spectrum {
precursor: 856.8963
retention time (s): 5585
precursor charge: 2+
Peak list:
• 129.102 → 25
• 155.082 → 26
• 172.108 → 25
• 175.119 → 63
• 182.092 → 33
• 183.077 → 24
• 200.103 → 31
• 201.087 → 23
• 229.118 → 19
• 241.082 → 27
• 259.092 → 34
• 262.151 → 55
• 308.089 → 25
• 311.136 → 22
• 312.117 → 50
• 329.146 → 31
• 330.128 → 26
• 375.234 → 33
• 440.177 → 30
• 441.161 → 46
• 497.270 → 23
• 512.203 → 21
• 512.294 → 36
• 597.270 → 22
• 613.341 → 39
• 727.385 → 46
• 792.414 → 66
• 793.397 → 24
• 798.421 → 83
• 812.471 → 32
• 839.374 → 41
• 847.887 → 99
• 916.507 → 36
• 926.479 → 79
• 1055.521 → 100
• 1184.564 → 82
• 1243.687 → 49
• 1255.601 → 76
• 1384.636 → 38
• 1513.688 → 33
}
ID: QAEEAEEQANTHLSR
Confidence: near certain
Calculated monoisotopic mass: 1711.7762 Da | Precursor mass error: +1.1 ppm | Matched intensity: 77% | Bond coverage: 13 of 14 | Neutral mass: 1711.778 Da | Order taken from the database: Q1-A2
Matched peaks: 172.108 (a2), 175.119 (y1), 182.092 (b2-H2O), 183.077 (b2-NH3), 200.103 (b2), 201.087 (int AE), 241.082 (int EE-H2O), 259.092 (int EE), 262.151 (y2), 311.136 (b3-H2O), 312.117 (b3-NH3), 329.146 (b3), 330.128 (int AEE), 375.234 (y3), 440.177 (b4-H2O), 441.161 (b4-NH3), 512.203 (b5-NH3), 512.294 (y4), 613.341 (y5), 727.385 (y6), 798.421 (y7), 847.887 (parent-H2O^2), 926.479 (y8), 1055.521 (y9), 1184.564 (y10), 1255.601 (y11), 1384.636 (y12), 1513.688 (y13)

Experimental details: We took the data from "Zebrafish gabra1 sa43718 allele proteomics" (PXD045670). The sample was prepared from Danio rerio. Sample details: material: whole brain homogenate. The protein sample was treated with trypsin for digestion. Note that the instrument was Q Exactive.